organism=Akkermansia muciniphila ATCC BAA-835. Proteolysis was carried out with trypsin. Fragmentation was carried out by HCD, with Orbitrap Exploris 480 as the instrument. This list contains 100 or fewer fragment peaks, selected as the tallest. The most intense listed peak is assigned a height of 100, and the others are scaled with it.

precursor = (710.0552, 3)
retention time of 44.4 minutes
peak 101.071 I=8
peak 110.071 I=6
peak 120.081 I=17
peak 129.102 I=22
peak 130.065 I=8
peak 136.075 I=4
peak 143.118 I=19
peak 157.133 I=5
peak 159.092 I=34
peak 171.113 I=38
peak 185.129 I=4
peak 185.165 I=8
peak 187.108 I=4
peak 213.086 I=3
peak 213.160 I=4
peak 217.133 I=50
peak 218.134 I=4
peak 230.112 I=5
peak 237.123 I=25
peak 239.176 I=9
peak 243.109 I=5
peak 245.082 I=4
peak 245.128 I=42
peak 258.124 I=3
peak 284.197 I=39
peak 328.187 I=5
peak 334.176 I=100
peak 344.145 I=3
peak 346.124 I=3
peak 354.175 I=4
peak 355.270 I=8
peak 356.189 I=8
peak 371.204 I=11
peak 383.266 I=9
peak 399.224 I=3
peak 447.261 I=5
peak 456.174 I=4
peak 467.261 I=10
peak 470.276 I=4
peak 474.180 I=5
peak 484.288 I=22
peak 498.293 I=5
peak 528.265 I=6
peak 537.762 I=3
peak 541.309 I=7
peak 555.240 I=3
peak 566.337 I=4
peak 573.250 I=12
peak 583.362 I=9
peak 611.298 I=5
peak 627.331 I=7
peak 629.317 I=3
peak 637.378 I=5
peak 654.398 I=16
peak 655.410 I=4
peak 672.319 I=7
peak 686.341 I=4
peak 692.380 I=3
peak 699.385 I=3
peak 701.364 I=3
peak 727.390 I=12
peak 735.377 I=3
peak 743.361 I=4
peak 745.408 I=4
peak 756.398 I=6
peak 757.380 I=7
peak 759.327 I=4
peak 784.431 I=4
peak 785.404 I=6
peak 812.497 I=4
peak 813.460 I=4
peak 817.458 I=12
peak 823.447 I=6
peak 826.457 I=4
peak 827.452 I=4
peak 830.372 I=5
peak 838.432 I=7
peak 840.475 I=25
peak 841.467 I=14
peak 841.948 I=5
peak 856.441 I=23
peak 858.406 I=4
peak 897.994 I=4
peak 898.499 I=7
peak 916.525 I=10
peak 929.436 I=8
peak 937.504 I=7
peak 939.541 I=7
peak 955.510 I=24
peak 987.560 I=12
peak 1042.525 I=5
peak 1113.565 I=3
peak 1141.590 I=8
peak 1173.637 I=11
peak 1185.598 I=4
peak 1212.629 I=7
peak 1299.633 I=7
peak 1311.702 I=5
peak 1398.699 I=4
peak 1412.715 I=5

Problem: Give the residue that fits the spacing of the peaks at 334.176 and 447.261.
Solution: The peaks are 113.085 apart, matching leucine or isoleucine (L/I) with residue mass 113.084.

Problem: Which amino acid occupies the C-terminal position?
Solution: Alanine, symbol A.

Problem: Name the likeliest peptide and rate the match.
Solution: VALVDETQVWAVKQNLPFA
Chance of being right: 99%

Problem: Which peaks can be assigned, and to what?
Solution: 237.123 y2, 334.176 y3, 447.261 y4, 817.458 y7, 916.525 y8, 987.560 y9, 1173.637 y10, 171.113 b2, 284.197 b3, 383.266 b4, 498.293 b5, 627.331 b6, 856.441 b8, 955.510 b9, 1141.590 b10, 1212.629 b11, 1311.702 b12, 784.431 b14^2, 897.994 b16^2, 692.380 y12-17^2, 838.432 b8-18, 937.504 b9-18, 143.118 a2, 355.270 a4, 157.133 int. AL-28, 185.129 int. AL, 185.165 int. LV-28, 213.160 int. LV, 217.133 int. PF-28, 230.112 int. TQ, 243.109 int. QN, 245.128 int. PF, 258.124 int. WA, 328.187 int. LVD, 344.145 int. VDE, 346.124 int. DET, 371.204 int. KQN, 399.224 int. ALVD, 470.276 int. VKQN, 474.180 int. DETQ, 484.288 int. KQNL, 101.071 immonium Q, 120.081 immonium F, 159.092 immonium W, 898.499 b16^2 M+1

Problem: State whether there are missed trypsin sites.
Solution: Yes; the enzyme missed 1, after K13.

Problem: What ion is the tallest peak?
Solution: The ion y3 accounts for m/z 334.176: the last 3 residues (PFA), charge 1+.

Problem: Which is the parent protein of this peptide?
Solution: Large ribosomal subunit protein bL35 (rpmI, B2ULJ0), residues 51 to 69.

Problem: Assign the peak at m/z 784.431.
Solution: It is b14^2 at m/z 784.431: the first 14 residues (VALVDETQVWAVKQ), charge 2+.